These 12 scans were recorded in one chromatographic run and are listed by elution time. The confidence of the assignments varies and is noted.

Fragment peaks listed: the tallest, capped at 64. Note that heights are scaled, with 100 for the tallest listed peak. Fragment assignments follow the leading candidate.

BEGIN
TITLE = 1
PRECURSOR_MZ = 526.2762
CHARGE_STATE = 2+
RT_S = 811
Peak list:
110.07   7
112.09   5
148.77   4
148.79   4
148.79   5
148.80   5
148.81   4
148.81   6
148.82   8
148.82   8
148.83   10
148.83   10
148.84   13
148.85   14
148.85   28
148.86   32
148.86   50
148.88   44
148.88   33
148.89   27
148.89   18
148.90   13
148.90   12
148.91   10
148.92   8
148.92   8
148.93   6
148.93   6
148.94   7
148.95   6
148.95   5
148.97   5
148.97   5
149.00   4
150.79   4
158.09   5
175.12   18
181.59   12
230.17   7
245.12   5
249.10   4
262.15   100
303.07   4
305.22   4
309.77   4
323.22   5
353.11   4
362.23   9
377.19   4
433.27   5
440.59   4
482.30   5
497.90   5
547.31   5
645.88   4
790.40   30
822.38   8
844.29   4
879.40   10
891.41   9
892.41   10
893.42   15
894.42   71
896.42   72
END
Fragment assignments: Imm-R-NH3 at 112.09, y1-NH3+ at 158.09, y1+ at 175.12, y2-NH3+ at 245.12, y2+ at 262.15, whole tag at 305.22, b1+ at 362.23, b2+ at 433.27, b3+ at 547.31, b5+ at 790.40
Peptide matches:
* (+304.21)-GANQDSR [35%]
* another sequence or form [65%]

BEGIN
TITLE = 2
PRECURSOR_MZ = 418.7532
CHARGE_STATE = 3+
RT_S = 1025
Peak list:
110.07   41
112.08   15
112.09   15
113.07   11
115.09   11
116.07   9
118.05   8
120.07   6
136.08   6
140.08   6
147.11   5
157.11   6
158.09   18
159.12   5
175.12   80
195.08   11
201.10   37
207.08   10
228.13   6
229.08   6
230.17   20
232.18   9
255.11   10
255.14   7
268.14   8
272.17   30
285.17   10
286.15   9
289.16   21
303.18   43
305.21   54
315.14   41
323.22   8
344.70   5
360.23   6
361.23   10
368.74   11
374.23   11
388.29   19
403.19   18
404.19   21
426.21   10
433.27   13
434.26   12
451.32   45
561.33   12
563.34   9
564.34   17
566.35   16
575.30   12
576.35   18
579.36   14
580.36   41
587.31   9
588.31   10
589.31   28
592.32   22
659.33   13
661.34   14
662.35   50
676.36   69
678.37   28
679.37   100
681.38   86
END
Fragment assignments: nothing assigned
Peptide matches: unknown

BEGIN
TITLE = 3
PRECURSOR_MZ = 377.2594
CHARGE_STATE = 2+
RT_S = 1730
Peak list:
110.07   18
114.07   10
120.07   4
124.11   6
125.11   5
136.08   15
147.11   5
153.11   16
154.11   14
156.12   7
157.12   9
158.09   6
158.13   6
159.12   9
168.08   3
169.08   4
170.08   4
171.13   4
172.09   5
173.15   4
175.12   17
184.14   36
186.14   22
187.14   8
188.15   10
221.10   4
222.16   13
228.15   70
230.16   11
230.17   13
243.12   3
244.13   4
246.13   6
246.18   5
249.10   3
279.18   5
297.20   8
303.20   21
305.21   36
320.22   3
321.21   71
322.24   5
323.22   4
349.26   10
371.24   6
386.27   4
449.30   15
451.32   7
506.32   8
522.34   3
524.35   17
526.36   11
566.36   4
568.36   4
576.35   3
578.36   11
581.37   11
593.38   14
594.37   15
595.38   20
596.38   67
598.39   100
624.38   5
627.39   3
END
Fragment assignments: nothing assigned
Peptide matches: not identified

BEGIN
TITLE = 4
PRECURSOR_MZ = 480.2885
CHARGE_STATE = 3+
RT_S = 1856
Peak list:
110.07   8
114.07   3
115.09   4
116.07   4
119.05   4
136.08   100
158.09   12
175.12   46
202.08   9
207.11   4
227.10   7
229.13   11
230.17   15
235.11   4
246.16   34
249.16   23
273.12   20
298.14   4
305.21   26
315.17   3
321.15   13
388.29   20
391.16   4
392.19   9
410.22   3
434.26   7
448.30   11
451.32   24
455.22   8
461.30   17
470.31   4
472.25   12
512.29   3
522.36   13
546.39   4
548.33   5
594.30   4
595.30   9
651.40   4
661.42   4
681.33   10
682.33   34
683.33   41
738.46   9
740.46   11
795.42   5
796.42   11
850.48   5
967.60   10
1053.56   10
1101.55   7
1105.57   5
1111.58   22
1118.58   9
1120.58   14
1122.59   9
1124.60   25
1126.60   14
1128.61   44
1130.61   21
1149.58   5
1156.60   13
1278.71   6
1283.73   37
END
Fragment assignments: y1-NH3+ at 158.09, y1+ at 175.12, y2-NH3+ at 229.13, y2+ at 246.16, whole tag at 305.21, b1+ at 434.26, y4-NH3+ at 455.22, y4+ at 472.25, b3+ at 967.60
Peptide matches:
* (+304.21)-ETK(+304.21)PEAR [60%]
* another sequence or form [40%]

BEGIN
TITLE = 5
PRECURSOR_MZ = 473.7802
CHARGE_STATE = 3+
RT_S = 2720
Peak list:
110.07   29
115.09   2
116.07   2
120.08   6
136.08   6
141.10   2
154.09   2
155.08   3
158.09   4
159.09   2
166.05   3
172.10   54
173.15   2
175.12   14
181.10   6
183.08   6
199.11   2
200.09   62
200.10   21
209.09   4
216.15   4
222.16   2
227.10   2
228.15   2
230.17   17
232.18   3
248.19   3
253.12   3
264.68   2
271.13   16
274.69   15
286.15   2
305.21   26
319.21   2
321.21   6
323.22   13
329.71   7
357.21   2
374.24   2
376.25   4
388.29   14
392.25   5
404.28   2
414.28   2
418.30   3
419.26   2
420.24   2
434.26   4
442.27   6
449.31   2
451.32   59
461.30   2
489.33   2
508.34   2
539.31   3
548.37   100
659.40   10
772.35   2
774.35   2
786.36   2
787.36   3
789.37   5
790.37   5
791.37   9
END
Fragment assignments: nothing assigned
Peptide matches: none found

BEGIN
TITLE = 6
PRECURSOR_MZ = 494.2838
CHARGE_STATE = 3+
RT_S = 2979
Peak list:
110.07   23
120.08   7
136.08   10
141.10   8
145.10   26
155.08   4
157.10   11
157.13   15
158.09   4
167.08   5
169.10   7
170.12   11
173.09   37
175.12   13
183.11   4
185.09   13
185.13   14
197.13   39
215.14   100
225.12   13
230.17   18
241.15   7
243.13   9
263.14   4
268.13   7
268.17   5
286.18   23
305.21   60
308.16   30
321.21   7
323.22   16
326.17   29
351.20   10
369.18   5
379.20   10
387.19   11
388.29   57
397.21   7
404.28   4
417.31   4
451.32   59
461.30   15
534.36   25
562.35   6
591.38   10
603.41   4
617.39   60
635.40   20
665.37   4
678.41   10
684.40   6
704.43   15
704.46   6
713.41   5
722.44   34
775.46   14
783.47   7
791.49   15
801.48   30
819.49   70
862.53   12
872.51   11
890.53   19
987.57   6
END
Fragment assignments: nothing assigned
Peptide matches: no reliable match

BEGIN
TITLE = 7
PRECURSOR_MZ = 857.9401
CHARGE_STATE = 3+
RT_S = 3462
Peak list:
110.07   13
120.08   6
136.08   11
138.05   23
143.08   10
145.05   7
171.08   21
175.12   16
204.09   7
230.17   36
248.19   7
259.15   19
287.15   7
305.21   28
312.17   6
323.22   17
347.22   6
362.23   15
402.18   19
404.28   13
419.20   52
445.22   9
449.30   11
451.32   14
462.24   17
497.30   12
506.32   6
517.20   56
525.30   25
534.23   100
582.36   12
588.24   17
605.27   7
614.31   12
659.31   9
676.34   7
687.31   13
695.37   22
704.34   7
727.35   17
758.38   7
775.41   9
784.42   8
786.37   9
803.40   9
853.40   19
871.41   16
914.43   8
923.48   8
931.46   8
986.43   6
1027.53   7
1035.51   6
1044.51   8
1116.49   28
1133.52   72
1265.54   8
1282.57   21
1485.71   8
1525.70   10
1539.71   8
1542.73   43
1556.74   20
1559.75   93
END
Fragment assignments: nothing assigned
Peptide matches: none found

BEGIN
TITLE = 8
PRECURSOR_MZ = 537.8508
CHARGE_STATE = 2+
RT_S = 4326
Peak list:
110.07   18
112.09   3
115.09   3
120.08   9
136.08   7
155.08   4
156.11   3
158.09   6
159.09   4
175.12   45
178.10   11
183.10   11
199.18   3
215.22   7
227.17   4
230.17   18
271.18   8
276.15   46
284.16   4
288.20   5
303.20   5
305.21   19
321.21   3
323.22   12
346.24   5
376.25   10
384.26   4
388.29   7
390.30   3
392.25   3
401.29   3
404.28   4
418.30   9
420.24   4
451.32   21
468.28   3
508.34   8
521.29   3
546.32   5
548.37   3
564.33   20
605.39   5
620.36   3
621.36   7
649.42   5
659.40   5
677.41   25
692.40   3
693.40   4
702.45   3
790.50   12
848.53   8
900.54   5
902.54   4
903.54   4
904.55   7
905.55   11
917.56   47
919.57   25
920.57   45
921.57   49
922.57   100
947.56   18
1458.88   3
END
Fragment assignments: nothing assigned
Peptide matches: unknown

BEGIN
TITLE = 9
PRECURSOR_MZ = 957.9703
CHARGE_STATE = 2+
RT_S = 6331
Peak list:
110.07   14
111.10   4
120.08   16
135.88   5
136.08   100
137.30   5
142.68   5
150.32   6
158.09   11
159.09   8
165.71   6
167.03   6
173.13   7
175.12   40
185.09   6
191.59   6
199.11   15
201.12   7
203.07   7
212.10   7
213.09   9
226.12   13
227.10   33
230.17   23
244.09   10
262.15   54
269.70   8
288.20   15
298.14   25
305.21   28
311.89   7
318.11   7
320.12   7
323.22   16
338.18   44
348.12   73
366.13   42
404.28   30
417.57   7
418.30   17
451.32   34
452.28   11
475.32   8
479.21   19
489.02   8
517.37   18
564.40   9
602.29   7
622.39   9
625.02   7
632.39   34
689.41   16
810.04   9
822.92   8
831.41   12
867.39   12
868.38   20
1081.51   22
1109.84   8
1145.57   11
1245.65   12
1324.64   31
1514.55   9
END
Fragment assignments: nothing assigned
Peptide matches: no confident match

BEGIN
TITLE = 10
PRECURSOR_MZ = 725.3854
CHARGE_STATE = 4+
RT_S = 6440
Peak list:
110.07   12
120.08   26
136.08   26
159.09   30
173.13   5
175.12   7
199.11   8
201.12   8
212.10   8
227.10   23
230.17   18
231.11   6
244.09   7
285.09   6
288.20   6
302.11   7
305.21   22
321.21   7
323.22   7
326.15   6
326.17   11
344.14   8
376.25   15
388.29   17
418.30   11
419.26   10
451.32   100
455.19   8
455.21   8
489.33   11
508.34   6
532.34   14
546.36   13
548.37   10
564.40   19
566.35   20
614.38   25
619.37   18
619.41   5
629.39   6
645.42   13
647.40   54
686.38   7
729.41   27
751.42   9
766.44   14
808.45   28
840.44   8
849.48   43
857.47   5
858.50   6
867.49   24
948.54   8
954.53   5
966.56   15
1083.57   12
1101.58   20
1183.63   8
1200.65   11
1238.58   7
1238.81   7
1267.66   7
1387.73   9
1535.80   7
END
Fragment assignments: nothing assigned
Peptide matches: no reliable match

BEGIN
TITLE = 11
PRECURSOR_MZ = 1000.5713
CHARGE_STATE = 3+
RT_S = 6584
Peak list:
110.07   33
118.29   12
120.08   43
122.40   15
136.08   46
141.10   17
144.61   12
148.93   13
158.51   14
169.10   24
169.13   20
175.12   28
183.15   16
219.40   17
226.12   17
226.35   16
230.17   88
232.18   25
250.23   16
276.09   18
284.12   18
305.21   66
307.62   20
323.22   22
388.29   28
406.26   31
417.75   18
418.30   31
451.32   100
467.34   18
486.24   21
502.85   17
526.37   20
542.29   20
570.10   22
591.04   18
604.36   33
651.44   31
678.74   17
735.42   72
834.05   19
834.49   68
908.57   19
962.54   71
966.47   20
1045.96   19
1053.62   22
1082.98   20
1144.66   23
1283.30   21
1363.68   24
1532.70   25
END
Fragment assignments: nothing assigned
Peptide matches: not identified

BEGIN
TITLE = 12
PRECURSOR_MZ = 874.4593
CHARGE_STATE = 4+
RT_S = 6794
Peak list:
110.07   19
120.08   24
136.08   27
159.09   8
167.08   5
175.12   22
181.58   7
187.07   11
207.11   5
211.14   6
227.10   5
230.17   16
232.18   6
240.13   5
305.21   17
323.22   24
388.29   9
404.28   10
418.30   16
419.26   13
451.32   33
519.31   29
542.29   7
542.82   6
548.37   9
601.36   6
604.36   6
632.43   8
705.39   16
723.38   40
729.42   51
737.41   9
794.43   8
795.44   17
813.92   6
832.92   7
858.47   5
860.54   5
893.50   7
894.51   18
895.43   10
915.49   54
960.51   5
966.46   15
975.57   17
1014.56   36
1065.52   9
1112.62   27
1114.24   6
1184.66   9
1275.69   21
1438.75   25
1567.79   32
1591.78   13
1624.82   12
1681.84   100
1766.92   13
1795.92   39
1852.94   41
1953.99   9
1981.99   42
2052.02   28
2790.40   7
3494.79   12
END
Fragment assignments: nothing assigned
Peptide matches: no reliable match
Part of the spectrum fits: (+304.21)-ILTVEDHYYEGGIGEAVSAAVVGEPGVTVTR/4 at m/z 873.96, with y1+ at 175.12, b3+ at 632.43, y7+ at 729.42, y8+ at 858.47, b5+ at 860.54, y9+ at 915.49, b6+ at 975.57, y10+ at 1014.56, b7+ at 1112.62, y12+ at 1184.66, b8+ at 1275.69, b9+ at 1438.75, b10+ at 1567.79, b11+ at 1624.82, b12+ at 1681.84, b16+ at 2052.02

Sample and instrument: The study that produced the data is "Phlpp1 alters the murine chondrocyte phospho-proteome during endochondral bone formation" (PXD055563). Source organism: Mus musculus. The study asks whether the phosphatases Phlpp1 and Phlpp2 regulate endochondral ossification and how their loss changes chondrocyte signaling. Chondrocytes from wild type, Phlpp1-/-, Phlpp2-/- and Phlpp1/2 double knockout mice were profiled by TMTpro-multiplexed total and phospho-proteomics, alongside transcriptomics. The sample: material: chondrocytes; extract: total protein (unenriched); fraction: 12. Proteolysis: trypsin. The data come from Orbitrap Fusion Lumos.